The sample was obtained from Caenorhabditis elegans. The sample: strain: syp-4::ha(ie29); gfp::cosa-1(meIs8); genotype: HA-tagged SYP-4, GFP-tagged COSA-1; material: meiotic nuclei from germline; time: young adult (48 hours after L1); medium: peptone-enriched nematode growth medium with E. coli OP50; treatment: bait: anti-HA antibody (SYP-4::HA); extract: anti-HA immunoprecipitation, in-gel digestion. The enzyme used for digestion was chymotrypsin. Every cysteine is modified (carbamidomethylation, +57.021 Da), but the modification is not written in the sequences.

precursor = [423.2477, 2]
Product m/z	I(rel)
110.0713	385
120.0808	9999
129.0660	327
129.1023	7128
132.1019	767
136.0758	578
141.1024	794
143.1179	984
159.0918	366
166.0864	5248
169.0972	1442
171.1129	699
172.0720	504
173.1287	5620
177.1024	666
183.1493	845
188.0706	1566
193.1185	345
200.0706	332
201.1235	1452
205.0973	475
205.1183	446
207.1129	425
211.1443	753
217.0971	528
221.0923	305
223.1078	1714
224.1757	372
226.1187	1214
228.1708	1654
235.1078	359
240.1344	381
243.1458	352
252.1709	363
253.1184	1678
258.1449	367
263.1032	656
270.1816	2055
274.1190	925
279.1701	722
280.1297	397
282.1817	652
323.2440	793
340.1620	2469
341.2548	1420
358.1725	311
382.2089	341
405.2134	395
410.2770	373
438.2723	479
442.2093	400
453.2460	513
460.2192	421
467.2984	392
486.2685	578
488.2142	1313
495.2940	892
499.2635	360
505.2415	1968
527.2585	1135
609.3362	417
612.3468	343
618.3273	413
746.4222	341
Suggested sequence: VKLPAGNF, firm, 99%
Chemical formula: C40H64N10O10
Protein: Putative thiosulfate sulfurtransferase mpst-1 (mpst-1, O17730)
Location: 165-172
Taxon: Caenorhabditis elegans
Precursor neutral mass: 844.481 Da
Peak labels: y1 166.0864 | y2 280.1297 | y5 505.2415 | y6 618.3273 | y7 746.4222 | b2 228.1708 | b3 341.2548 | y2-NH3 263.1032 | y5-NH3 488.2142 | b2-NH3 211.1443 | b3-H2O 323.2440 | internal PAG 226.1187 | internal LPA 282.1817 | internal PAGN 340.1620 | internal KLPA 410.2770 | immonium F 120.0808